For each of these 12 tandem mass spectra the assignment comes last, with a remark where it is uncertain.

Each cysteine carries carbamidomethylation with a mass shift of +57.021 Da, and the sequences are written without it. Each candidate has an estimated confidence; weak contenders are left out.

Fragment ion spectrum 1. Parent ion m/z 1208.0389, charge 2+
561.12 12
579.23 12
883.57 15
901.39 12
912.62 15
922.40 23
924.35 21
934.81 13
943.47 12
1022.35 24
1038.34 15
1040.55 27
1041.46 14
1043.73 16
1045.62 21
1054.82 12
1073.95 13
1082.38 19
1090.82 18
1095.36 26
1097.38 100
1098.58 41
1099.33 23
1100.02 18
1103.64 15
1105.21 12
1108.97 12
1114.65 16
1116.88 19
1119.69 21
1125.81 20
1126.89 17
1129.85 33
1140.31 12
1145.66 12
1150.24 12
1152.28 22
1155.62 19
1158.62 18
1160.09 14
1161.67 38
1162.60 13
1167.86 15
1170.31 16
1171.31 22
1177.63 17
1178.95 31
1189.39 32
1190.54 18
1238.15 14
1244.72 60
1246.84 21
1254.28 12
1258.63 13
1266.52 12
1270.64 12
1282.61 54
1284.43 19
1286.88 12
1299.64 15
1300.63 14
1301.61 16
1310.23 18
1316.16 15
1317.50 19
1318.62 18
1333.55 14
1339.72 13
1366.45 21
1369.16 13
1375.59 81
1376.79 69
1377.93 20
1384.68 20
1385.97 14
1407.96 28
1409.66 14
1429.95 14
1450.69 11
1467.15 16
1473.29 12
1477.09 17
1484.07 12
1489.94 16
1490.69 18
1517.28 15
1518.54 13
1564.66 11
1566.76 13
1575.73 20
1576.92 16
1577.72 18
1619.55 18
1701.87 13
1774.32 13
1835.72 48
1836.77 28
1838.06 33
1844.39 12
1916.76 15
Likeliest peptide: SFGGETPYSIMFGPDICGYSTK via the M+1 peak
Reliability: probable
Other candidates: nothing close
Assignments: 943.47 [y8]; 1040.55 [y9]; 1097.38 [y10]; 1244.72 [y11]; 1375.59 [y12]; 1575.73 [y14]; 1835.72 [y16]; 579.23 [b6]; 1170.31 [b11]; 1317.50 [b12]; 1916.76 [b18]; 561.12 [b6-H2O]; 1299.64 [b12-H2O]; 1041.46 [y9 isotope]; 1300.63 [b12-H2O isotope]; 1318.62 [b12 isotope]; 1376.79 [y12 isotope]; 1576.92 [y14 isotope]; 1836.77 [y16 isotope]

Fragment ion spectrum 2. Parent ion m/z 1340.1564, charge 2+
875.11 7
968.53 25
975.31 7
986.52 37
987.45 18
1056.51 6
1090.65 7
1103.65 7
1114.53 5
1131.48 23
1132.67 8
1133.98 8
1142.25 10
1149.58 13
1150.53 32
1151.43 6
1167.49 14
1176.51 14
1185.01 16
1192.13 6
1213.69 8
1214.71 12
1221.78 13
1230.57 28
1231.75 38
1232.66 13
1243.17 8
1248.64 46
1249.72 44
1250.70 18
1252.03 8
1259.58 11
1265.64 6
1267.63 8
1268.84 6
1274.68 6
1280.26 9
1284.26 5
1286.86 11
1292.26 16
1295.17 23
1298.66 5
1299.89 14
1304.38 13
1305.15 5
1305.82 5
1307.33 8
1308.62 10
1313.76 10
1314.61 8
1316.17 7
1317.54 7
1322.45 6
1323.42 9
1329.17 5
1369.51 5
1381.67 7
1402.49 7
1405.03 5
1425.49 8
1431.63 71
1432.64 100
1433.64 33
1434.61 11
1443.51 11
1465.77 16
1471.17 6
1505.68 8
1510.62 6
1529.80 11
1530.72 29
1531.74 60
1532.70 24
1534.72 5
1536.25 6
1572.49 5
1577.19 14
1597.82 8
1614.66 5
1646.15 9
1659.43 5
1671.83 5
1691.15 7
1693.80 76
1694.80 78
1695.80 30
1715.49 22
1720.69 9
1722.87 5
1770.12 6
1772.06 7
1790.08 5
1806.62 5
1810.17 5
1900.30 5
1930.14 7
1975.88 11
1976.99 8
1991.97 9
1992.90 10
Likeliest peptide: EGSITSIQAVYVPADDLTDPAPATTF
Reliability: possible
Other candidates: nothing close
Assignments: 1431.63 [y14]; 1530.72 [y15]; 1693.80 [y16]; 1991.97 [y19]; 986.52 [b10]; 1149.58 [b11]; 1248.64 [b12]; 1531.74 [b15]; 1975.88 [b19]; 968.53 [b10-H2O]; 1230.57 [b12-H2O]; 1131.48 [b11-H2O or y11-NH3]; 987.45 [b10 isotope]; 1249.72 [b12 isotope]; 1532.70 [b15 isotope]; 1694.80 [y16 isotope]; 1976.99 [b19 isotope]; 1992.90 [y19 isotope]

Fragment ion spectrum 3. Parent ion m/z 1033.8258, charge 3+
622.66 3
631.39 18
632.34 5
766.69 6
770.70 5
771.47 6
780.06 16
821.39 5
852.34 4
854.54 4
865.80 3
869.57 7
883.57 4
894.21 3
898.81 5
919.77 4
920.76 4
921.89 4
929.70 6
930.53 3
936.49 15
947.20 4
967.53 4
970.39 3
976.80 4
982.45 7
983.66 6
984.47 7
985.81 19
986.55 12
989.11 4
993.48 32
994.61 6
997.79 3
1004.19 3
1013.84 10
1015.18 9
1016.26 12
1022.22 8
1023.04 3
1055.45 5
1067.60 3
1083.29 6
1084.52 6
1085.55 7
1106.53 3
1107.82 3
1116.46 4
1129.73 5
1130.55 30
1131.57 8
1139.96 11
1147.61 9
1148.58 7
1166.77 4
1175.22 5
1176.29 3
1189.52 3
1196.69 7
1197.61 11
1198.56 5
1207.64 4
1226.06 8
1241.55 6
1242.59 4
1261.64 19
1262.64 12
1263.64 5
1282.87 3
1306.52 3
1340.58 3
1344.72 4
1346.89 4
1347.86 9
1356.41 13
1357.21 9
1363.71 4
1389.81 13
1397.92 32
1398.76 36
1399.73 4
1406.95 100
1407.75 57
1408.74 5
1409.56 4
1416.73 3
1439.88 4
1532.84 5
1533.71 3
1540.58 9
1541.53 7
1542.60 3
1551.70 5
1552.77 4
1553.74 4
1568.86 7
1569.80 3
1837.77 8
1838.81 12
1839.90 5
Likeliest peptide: GPIENLSDHLANPTVNNAWAYATNFTPGN via the M+1 peak
Reliability: likely
Other candidates: GPIENLSDHLANPTVNN[Deamidated]AWAYATNFTPGN [unlikely]; GPIENLSDHLANPTVN[Deamidated]NAWAYATNFTPGN [unlikely]
The 1 Da shift has two readings: isotope or deamidation.
Assignments for the first candidate: 821.39 [y8]; 984.47 [y9]; 1055.45 [y10]; 1241.55 [y11]; 1540.58 [y14]; 1837.77 [y17]; 1147.61 [b11]; 1261.64 [b12]; 780.06 [b15^2]; 1139.96 [b21^2]; 1175.22 [b22^2]; 1226.06 [b23^2]; 1356.41 [b25^2]; 1406.95 [b26^2]; 1397.92 [b26-H2O^2]; 631.39 [b12^2 or y6-H2O]; 1130.55 [b11-NH3 or b21-H2O^2]; 1148.58 [b11 isotope]; 1242.59 [y11 isotope]; 1262.64 [b12 isotope]; 1541.53 [y14 isotope]

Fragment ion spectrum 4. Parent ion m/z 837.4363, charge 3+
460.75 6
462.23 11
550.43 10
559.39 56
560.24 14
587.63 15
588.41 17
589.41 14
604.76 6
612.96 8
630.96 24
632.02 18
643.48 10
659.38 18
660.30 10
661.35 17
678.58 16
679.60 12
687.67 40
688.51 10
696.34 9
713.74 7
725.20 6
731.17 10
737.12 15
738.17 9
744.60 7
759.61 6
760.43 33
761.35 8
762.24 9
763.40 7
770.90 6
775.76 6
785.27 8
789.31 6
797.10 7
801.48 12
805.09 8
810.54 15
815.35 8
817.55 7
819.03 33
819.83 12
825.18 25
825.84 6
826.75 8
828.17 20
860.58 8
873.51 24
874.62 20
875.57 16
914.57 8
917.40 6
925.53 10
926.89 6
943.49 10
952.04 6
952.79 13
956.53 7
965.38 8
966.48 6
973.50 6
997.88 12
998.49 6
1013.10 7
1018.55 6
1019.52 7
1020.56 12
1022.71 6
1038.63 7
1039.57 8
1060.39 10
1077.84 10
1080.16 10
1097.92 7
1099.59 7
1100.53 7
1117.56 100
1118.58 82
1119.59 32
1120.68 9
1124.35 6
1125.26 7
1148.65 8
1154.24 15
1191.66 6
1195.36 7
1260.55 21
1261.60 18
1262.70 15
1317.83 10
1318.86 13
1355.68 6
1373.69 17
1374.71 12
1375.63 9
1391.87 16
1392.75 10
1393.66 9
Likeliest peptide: MELSSLTQTSISLPFITATADGPK via the M+2 peak
Reliability: confident
Other candidates: nothing close
Assignments: 588.41 [y6]; 659.38 [y7]; 760.43 [y8]; 873.51 [y9]; 1020.56 [y10]; 1117.56 [y11]; 559.39 [y11^2]; 1317.83 [y13]; 759.61 [y15^2]; 661.35 [b6]; 1191.66 [b11]; 1391.87 [b13]; 696.34 [b13^2]; 925.53 [b17^2]; 1099.59 [y11-H2O]; 973.50 [b9-H2O]; 630.96 [b12-H2O^2]; 1373.69 [b13-H2O]; 687.67 [b13-H2O^2]; 952.04 [b18-H2O^2]; 761.35 [y8 isotope]; 1118.58 [y11 isotope]; 1374.71 [b13-H2O isotope]; 1392.75 [b13 isotope]

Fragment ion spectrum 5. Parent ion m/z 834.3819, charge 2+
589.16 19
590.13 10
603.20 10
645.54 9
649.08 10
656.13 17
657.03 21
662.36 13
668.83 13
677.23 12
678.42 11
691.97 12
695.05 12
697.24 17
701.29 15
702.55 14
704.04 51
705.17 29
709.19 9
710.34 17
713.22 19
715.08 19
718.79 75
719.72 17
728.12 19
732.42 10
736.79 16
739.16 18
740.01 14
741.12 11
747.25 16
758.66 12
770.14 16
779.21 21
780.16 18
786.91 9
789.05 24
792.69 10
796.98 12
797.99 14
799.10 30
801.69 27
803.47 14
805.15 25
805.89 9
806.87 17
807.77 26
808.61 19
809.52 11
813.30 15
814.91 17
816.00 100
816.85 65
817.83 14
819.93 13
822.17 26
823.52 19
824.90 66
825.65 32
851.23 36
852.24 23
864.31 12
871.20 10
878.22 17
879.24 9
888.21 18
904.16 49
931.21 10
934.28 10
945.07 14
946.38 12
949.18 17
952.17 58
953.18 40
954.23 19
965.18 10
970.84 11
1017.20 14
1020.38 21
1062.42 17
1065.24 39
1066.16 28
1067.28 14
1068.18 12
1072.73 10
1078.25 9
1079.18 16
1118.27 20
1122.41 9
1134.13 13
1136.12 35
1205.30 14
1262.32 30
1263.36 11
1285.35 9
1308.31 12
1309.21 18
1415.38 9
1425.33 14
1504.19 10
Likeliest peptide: TEQGDALTFDGEIDR via the M+1 peak
Reliability: confident
Other candidates: nothing close
Assignments: 589.16 [y5]; 704.04 [y6]; 851.23 [y7]; 952.17 [y8]; 1065.24 [y9]; 1136.12 [y10]; 1308.31 [y12]; 718.79 [y13^2]; 715.08 [b7]; 816.00 [b8]; 1078.25 [b10]; 799.10 [b8-NH3]; 1118.27 [b11-NH3 or y10-H2O]; 824.90 [prec-H2O^2]; 825.65 [prec-NH3^2]; 705.17 [y6 isotope]; 816.85 [b8 isotope]; 852.24 [y7 isotope]; 953.18 [y8 isotope]; 1066.16 [y9 isotope]

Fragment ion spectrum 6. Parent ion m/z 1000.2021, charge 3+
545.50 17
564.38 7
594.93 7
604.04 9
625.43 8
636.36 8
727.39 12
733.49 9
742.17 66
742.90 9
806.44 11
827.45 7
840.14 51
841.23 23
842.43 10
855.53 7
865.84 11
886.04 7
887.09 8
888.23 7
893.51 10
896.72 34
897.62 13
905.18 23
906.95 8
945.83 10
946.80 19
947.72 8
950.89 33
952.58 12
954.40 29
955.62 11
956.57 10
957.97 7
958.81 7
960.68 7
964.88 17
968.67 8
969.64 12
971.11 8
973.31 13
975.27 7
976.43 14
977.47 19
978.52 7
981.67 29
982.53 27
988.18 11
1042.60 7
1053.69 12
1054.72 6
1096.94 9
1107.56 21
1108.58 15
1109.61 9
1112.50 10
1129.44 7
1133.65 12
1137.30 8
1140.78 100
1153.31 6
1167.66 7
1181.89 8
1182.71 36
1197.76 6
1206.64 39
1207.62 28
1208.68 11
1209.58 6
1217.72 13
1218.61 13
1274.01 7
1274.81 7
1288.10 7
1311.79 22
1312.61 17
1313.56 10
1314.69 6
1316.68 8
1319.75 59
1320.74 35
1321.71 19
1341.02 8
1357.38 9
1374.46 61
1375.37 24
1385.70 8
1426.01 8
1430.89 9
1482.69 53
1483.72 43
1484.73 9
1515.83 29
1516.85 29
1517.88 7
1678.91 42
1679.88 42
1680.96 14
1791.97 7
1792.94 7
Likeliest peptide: HIAELAGNSTLVLPVPAFNVINGGSHAGNK via the M+1 peak
Reliability: confident
Other candidates: nothing close
Assignments: 727.39 [y8]; 954.40 [y10]; 1167.66 [y12]; 1385.70 [y14]; 1482.69 [y15]; 742.17 [y15^2]; 1678.91 [y17]; 840.14 [y17^2]; 1791.97 [y18]; 896.72 [y18^2]; 1217.72 [y25^2]; 1374.46 [y28^2]; 1430.89 [y29^2]; 564.38 [b5]; 806.44 [b8]; 893.51 [b9]; 1107.56 [b11]; 1206.64 [b12]; 604.04 [b12^2]; 1319.75 [b13]; 1515.83 [b15]; 973.31 [b19^2]; 1341.02 [b27^2]; 976.43 [b10-H2O]; 977.47 [b10-NH3]; 906.95 [b18-H2O^2]; 978.52 [b10-NH3 isotope]; 1108.58 [b11 isotope]; 1207.62 [b12 isotope]; 1320.74 [b13 isotope]; 1483.72 [y15 isotope]; 1516.85 [b15 isotope]; 1679.88 [y17 isotope]; 1792.94 [y18 isotope]

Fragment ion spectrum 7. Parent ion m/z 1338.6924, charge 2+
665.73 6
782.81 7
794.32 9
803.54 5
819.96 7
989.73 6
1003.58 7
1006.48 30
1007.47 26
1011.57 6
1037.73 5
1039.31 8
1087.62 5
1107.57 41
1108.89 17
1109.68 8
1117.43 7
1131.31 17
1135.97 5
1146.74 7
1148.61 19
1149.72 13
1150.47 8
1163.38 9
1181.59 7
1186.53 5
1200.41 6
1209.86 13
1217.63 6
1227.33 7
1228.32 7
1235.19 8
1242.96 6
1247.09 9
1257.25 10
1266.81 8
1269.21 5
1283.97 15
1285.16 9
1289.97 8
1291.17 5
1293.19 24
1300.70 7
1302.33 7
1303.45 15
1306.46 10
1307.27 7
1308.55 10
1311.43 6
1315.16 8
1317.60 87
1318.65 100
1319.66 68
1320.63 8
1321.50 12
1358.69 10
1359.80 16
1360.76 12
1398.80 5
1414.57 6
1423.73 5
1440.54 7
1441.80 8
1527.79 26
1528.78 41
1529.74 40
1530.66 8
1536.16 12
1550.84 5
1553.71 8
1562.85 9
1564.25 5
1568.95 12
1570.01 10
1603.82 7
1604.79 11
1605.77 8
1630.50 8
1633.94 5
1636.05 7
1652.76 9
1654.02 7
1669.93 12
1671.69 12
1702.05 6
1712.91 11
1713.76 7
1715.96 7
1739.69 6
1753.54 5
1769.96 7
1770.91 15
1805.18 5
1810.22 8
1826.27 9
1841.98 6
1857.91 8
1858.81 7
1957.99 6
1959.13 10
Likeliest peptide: LYLQSLTSGGQPIPLTPDYGGNEVR via the M+1 peak
Reliability: probable
Other candidates: nothing close
Assignments: 794.32 [y7]; 1006.48 [y9]; 1107.57 [y10]; 1317.60 [y12]; 1527.79 [y14]; 1712.91 [y16]; 1769.96 [y17]; 1957.99 [y19]; 1148.61 [b11]; 1358.69 [b13]; 1568.95 [b15]; 1669.93 [b16]; 1300.70 [y12-NH3]; 1003.58 [b10-NH3]; 1550.84 [b15-H2O]; 1217.63 [a12]; 1149.72 [b11 isotope]; 1570.01 [b15 isotope]; 1713.76 [y16 isotope]

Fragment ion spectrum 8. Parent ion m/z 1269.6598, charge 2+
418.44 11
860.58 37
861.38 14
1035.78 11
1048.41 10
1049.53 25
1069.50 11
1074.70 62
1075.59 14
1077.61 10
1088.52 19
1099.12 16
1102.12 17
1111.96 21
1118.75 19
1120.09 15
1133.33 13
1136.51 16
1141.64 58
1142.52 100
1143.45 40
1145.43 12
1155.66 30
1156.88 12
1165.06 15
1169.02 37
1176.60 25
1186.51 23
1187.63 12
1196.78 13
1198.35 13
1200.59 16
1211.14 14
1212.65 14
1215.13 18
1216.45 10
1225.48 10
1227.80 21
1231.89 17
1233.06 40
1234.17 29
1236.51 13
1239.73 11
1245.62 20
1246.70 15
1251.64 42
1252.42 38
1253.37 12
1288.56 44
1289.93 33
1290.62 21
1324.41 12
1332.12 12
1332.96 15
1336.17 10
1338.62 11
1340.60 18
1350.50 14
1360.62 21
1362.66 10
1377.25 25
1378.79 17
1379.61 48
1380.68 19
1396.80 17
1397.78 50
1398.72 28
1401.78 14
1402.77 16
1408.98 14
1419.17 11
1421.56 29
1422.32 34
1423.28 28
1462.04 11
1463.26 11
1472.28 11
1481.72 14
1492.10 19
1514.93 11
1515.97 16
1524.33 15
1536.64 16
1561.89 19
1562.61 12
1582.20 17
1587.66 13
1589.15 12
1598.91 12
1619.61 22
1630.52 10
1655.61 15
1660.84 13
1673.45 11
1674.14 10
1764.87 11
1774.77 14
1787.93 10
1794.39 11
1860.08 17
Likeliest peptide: LYQM[Oxidation]QANGTLLFPAINVNDAVTK via the M+1 peak
Reliability: probable
Other candidates: nothing close
Assignments: 418.44 [y4]; 860.58 [y8]; 1141.64 [y11]; 1288.56 [y12]; 1401.78 [y13]; 1514.93 [y14]; 1212.65 [y22^2]; 1136.51 [b10]; 1396.80 [b12]; 1598.91 [y15-NH3]; 1379.61 [b12-NH3]; 1660.84 [b15-NH3]; 861.38 [y8 isotope]; 1380.68 [b12-NH3 isotope]

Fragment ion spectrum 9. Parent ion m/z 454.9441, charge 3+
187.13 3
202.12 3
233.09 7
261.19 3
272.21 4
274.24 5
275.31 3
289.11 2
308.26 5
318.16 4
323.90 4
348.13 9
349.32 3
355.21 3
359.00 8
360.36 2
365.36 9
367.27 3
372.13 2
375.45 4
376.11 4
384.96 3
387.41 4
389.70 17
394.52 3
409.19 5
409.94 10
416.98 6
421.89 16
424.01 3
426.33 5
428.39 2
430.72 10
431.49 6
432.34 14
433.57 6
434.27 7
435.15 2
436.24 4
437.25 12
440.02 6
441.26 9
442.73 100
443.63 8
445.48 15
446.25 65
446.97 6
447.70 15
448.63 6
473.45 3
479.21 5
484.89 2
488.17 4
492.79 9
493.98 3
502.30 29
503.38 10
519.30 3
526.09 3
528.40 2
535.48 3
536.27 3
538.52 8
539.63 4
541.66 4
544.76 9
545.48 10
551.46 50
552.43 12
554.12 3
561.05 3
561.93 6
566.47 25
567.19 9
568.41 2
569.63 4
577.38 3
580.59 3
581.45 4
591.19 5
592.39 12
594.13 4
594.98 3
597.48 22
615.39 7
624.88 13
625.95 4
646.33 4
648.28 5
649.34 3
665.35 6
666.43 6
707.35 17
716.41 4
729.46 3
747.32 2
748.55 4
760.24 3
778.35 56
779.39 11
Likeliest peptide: KLFGVTTLDIVR via the M+1 peak
Reliability: confident
Other candidates: nothing close
Assignments: 274.24 [y2]; 387.41 [y3]; 502.30 [y4]; 615.39 [y5]; 716.41 [y6]; 359.00 [y6^2]; 446.25 [b4]; 545.48 [b5]; 430.72 [b8^2]; 544.76 [b10^2]; 597.48 [y5-H2O]; 365.36 [b7-H2O^2]; 421.89 [b8-H2O^2]; 503.38 [y4 isotope]

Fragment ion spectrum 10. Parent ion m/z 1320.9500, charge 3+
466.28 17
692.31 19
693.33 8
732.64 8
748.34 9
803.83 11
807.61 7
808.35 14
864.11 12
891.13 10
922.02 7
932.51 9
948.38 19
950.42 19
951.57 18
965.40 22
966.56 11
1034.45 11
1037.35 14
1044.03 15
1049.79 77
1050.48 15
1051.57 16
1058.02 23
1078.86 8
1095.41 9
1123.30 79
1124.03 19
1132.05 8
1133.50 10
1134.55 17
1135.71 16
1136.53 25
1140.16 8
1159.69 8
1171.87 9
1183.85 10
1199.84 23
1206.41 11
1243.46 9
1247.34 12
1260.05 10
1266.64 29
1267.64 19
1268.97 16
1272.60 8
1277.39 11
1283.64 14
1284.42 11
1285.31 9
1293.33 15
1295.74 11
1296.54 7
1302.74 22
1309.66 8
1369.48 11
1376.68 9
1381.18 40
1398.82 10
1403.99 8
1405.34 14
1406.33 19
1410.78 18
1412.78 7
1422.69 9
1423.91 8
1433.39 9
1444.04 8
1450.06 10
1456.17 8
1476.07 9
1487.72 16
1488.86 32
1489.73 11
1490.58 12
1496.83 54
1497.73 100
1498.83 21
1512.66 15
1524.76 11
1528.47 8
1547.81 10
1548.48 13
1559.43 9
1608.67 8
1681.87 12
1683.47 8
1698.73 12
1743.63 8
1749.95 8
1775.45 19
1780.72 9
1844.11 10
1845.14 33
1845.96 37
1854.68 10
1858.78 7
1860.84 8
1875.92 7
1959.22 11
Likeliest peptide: YLGPFSEATPSYLTGEFPGDYGWDTAGLSADPETFAK via the M+3 peak
Reliability: probable
Other candidates: nothing close
Assignments: 466.28 [y4]; 692.31 [y6]; 807.61 [y7]; 965.40 [y9]; 1206.41 [y12]; 1422.69 [y14]; 1608.67 [y15]; 1049.79 [y20^2]; 1123.30 [y21^2]; 1266.64 [y24^2]; 1496.83 [y28^2]; 1860.84 [b17]; 1376.68 [b25^2]; 948.38 [y9-NH3 or b9-H2O]; 693.33 [y6 isotope]

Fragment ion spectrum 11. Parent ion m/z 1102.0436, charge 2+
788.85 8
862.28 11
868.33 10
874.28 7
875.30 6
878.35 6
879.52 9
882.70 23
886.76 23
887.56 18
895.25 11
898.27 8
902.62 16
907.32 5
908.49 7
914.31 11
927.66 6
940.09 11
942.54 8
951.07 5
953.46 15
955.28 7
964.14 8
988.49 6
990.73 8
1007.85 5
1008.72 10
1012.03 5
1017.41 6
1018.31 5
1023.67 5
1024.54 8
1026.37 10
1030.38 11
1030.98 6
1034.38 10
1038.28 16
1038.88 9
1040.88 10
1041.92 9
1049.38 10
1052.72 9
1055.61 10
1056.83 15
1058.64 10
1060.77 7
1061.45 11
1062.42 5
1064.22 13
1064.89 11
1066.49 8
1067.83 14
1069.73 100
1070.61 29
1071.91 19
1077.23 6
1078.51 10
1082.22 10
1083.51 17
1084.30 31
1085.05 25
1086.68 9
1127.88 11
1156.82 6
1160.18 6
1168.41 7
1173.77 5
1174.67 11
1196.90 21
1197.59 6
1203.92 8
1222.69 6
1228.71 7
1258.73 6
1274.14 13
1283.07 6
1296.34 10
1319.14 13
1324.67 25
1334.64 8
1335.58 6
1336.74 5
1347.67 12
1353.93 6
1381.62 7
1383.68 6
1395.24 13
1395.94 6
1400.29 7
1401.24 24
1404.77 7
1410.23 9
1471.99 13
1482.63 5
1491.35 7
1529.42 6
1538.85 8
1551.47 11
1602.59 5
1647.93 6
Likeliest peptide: FLGHNGEINTLQGNLNWM[Oxidation]K via the M+1 peak
Reliability: likely
Other candidates: nothing close
Assignments: 878.35 [y7]; 1334.64 [y11]; 868.33 [b8]; 1083.51 [b10]; 1324.67 [b12]; 1381.62 [b13]; 988.49 [y8-H2O]; 1066.49 [b10-NH3]; 1335.58 [y11 isotope]

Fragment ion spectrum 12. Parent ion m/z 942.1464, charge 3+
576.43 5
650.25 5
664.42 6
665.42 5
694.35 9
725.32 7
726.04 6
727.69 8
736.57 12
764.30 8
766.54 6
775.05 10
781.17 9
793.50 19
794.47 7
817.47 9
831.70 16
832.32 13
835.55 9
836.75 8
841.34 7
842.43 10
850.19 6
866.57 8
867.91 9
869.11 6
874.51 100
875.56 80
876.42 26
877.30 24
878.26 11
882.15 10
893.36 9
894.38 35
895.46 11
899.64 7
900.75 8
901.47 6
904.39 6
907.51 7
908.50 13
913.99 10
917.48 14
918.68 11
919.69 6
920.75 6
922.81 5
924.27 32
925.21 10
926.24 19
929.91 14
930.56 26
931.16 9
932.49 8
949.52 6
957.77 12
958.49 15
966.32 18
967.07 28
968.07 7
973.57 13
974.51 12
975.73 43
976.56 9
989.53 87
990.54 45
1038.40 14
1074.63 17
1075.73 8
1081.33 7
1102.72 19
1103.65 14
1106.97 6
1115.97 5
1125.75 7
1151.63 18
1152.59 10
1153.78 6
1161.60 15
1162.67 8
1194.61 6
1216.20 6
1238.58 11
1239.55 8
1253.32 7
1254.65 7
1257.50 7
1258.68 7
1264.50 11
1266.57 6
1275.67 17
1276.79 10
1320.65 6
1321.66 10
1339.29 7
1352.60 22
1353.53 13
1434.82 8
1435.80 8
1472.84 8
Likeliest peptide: HCPEAVVNMISNPVNSTVPIAAEVFK via the M+1 peak
Reliability: confident
Other candidates: nothing close
Assignments: 664.42 [y6]; 874.51 [y8]; 973.57 [y9]; 1074.63 [y10]; 1161.60 [y11]; 1275.67 [y12]; 736.57 [y14^2]; 694.35 [b6]; 907.51 [b8]; 1038.40 [b9]; 1238.58 [b11]; 1352.60 [b12]; 725.32 [b13^2]; 775.05 [b14^2]; 926.24 [b17^2]; 975.73 [b18^2]; 1115.97 [b21^2]; 1216.20 [b23^2]; 1339.29 [b25^2]; 793.50 [y15^2 or b7]; 1151.63 [b10 or b22^2]; 1075.73 [y10 isotope]; 1162.67 [y11 isotope]; 1239.55 [b11 isotope]; 1276.79 [y12 isotope]; 1353.53 [b12 isotope]

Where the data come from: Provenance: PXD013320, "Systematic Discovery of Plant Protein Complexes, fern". Biological source: Ceratopteris richardii. enzyme=trypsin. Which instrument? Orbitrap Fusion. The fragment scans are low resolution (about ±0.5 m/z).